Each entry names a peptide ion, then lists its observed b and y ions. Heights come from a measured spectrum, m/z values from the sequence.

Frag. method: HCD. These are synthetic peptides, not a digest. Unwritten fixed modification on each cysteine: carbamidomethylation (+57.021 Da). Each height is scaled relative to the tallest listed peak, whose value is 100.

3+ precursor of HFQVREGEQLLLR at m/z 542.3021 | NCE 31
175.119 : 11 [y1]
285.135 : 19 [b2]
556.268 : 7 [b9 2+]
606.857 : 7 [y10 2+]
612.810 : 7 [b10 2+]
669.352 : 7 [b11 2+]
670.886 : 59 [y11 2+]
744.420 : 100 [y12 2+]

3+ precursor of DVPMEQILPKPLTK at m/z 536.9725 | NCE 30
147.113 : 11 [y1]
215.103 : 22 [b2]
248.160 : 7 [y2]
342.226 : 13 [y6 2+]
398.768 : 4 [y7 2+]
458.297 : 27 [y4]
519.340 : 5 [y9 2+]
583.861 : 25 [y10 2+]
586.392 : 4 [y5]
649.381 : 31 [y11 2+]
683.445 : 76 [y6]
697.907 : 100 [y12 2+]
796.529 : 24 [y7]
909.613 : 11 [y8]
1037.672 : 5 [y9]
1166.714 : 9 [y10]

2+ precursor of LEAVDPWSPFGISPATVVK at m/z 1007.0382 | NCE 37
147.113 : 9 [y1]
243.134 : 100 [b2]
246.181 : 11 [y2]
314.171 : 65 [b3]
345.250 : 7 [y3]
413.239 : 2 [b4]
446.297 : 11 [y4]
517.334 : 2 [y5]
528.266 : 7 [b5]
558.327 : 4 [y11 2+]
614.387 : 55 [y6]
701.419 : 37 [y7]
743.409 : 1 [y14 2+]
811.398 : 1 [b7]
814.503 : 4 [y8]
871.525 : 18 [y9]
898.430 : 4 [b8]
1018.593 : 6 [y10]
1115.646 : 42 [y11]
1202.678 : 18 [y12]
1388.757 : 2 [y13]
1485.810 : 9 [y14]

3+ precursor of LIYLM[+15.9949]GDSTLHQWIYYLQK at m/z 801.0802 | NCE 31
147.113 : 19 [y1]
227.175 : 100 [b2]
275.171 : 29 [y2]
388.255 : 27 [y3]
390.239 : 44 [b3]
503.323 : 3 [b4]
551.319 : 28 [y4]
639.835 : 15 [y9 2+]
696.377 : 3 [y10 2+]
714.382 : 34 [y5]
790.417 : 14 [y12 2+]
827.466 : 14 [y6]
847.930 : 6 [y13 2+]
876.441 : 54 [y14 2+]
949.959 : 74 [y15 2+]
1006.501 : 32 [y16 2+]
1007.493 : 31 [b16 2+]
1013.545 : 25 [y7]
1088.033 : 46 [y17 2+]
1141.604 : 17 [y8]
1278.663 : 21 [y9]
1391.747 : 2 [y10]
1579.827 : 2 [y12]

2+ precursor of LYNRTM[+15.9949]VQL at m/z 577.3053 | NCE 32
132.102 : 23 [y1]
260.160 : 21 [y2]
277.155 : 25 [b2]
324.677 : 5 [b5 2+]
391.198 : 11 [b3]
398.195 : 56 [b6 2+]
439.232 : 5 [y7 2+]
447.729 : 13 [b7 2+]
547.299 : 16 [b4]
648.346 : 17 [b5]
763.413 : 7 [y6]
795.382 : 100 [b6]
877.456 : 54 [y7]
894.450 : 90 [b7]
1022.509 : 25 [b8]
1040.519 : 24 [y8]

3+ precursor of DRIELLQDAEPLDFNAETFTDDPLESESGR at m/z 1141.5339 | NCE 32
175.119 : 5 [y1]
232.140 : 5 [y2]
272.135 : 2 [b2]
319.172 : 18 [y3]
385.219 : 2 [b3]
437.717 : 6 [y8 2+]
448.215 : 7 [y4]
492.261 : 3 [b8 2+]
514.262 : 11 [b4]
527.780 : 2 [b9 2+]
535.247 : 38 [y5]
627.346 : 14 [b5]
640.828 : 1 [b11 2+]
664.290 : 17 [y6]
740.430 : 20 [b6]
754.883 : 2 [b13 2+]
777.374 : 5 [y7]
828.417 : 1 [b14 2+]
868.489 : 22 [b7]
874.427 : 96 [y8]
885.439 : 2 [b15 2+]
920.957 : 9 [b16 2+]
983.516 : 25 [b8]
989.453 : 28 [y9]
1054.553 : 17 [b9]
1104.480 : 27 [y10]
1120.503 : 4 [y20 2+]
1183.595 : 100 [b10]
1205.528 : 41 [y11]
1352.596 : 23 [y12]
1393.732 : 10 [b12]
1453.644 : 24 [y13]
1508.759 : 15 [b13]
1582.687 : 8 [y14]
1653.724 : 5 [y15]
1655.828 : 4 [b14]
1767.767 : 3 [y16]
1840.908 : 2 [b16]
1969.950 : 1 [b17]

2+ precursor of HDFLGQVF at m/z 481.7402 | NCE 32
166.086 : 79 [y1]
253.093 : 30 [b2]
257.126 : 2 [b4 2+]
265.155 : 18 [y2]
285.637 : 6 [b5 2+]
400.162 : 36 [b3]
513.246 : 44 [b4]
570.267 : 38 [b5]
698.326 : 100 [b6]
797.394 : 15 [b7]

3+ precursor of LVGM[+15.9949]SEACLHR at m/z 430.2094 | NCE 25
175.119 : 7 [y1]
213.160 : 16 [b2]
270.181 : 1 [b3]
293.150 : 1 [y4 2+]
312.178 : 8 [y2]
328.668 : 2 [y5 2+]
393.190 : 2 [y6 2+]
417.217 : 1 [b4]
425.262 : 6 [y3]
436.706 : 12 [y7 2+]
510.223 : 7 [y8 2+]
538.734 : 100 [y9 2+]
585.293 : 8 [y4]
588.268 : 28 [y10 2+]
656.330 : 14 [y5]
785.372 : 6 [y6]
872.404 : 20 [y7]

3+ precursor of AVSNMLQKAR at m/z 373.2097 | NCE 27
171.113 : 62 [b2]
175.119 : 17 [y1]
246.156 : 10 [y2]
258.145 : 2 [b3]
308.200 : 3 [y5 2+]
430.742 : 15 [y7 2+]
436.737 : 2 [b8 2+]
474.258 : 100 [y8 2+]
502.310 : 39 [y4]
523.792 : 11 [y9 2+]
615.394 : 37 [y5]
746.434 : 22 [y6]
860.477 : 3 [y7]
872.466 : 2 [b8]
947.509 : 1 [y8]

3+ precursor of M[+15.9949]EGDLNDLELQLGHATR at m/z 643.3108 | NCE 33
175.119 : 14 [y1]
242.635 : 9 [y4 2+]
271.146 : 5 [y5 2+]
276.167 : 13 [y2]
277.085 : 21 [b2]
327.688 : 9 [y6 2+]
334.107 : 7 [b3]
347.204 : 20 [y3]
391.717 : 3 [y7 2+]
448.259 : 15 [y8 2+]
449.134 : 16 [b4]
484.263 : 20 [y4]
512.780 : 11 [y9 2+]
541.284 : 100 [y5]
562.218 : 2 [b5]
569.322 : 14 [y10 2+]
626.836 : 7 [y11 2+]
654.368 : 80 [y6]
676.261 : 3 [b6]
683.857 : 19 [y12 2+]
740.399 : 9 [y13 2+]
782.427 : 75 [y7]
791.288 : 22 [b7]
797.913 : 3 [y14 2+]
826.424 : 16 [y15 2+]
895.511 : 64 [y8]
904.372 : 3 [b8]
1024.553 : 47 [y9]
1033.414 : 6 [b9]
1137.637 : 15 [y10]
1252.664 : 12 [y11]
1366.707 : 3 [y12]